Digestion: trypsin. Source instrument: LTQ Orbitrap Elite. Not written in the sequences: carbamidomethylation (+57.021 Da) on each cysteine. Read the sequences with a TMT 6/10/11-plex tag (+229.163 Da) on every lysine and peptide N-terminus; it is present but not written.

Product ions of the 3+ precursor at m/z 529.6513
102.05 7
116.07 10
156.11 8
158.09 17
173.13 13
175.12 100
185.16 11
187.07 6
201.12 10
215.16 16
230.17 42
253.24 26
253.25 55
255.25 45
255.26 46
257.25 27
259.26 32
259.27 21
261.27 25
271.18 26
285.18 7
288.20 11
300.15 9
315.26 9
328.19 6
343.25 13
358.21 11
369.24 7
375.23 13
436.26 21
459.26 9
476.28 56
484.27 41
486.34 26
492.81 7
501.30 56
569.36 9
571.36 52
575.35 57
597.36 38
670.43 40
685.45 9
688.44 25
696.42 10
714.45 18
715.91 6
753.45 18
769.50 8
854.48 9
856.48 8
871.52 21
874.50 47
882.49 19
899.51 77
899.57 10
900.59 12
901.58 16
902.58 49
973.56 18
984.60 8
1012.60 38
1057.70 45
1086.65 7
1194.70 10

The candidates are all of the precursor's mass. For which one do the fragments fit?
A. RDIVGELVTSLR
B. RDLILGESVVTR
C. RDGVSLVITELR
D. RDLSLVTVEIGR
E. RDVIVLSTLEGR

Best fit: A
Tally of matched b and y ions: 12 for A, 5 for B, 4 for C, 4 for D and 4 for E.

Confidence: almost certain
Matched peaks:
  175.12 y1
  899.51 b6
  575.35 y5
  501.30 b2
  476.28 y4
  874.50 y8
  230.17 cleaved tag
  484.27 b2-NH3
  597.36 b3-NH3
  1012.60 b7
  271.18 y2-NH3
  688.44 y6
  871.52 a6
  882.49 b6-NH3
  753.45 b5-NH3
  973.56 y9
  158.09 y1-NH3
  375.23 y3
  173.13 int VT-CO
  288.20 y2
  358.21 y3-NH3
  1194.70 b9-H2O
  201.12 int VT
  696.42 b4-NH3
  300.15 int GEL
  459.26 y4-NH3
  984.60 a7
  856.48 y8-H2O
  102.05 Imm-E
  1086.65 y10
  187.07 int GE
  328.19 int DIV